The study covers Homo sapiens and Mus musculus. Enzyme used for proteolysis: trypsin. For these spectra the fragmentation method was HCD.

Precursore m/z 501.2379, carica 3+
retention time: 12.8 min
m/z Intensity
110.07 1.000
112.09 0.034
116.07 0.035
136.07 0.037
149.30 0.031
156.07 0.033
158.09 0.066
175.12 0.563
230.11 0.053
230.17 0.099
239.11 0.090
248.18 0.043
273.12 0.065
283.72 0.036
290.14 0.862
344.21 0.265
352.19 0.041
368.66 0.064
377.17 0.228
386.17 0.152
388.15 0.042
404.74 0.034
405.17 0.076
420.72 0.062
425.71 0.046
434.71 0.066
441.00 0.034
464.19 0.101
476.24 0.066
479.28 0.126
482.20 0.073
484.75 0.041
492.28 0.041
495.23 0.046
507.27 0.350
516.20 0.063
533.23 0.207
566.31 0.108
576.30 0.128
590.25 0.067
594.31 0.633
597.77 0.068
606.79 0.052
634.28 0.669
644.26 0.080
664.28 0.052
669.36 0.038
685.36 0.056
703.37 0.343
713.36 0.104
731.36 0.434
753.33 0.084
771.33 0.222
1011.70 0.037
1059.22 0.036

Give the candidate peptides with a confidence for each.
(+229.16)-NYSHHTQDDR, almost certain, 99%

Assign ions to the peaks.
H immonium at 110.07; R-17 immonium at 112.09; Y immonium at 136.07; y1-17 at 158.09; y1 at 175.12; internal TQ at 230.11; intact tag at 230.17; internal HT at 239.11; y2-17 at 273.12; y2 at 290.14; b1 at 344.21; y6-18^2 at 377.17; y6^2 at 386.17; y3-17 at 388.15; y3 at 405.17; b5-18^2 at 425.71; b5^2 at 434.71; a2 at 479.28; internal HTQD at 482.20; prec-18^3 at 495.23; b2 at 507.27; y4 at 533.23; a3 at 566.31; b3-18 at 576.30; b3 at 594.31; b8-18^2 at 597.77; y5 at 634.28; a4 at 703.37; b4-18 at 713.36; b4 at 731.36; y6 at 771.33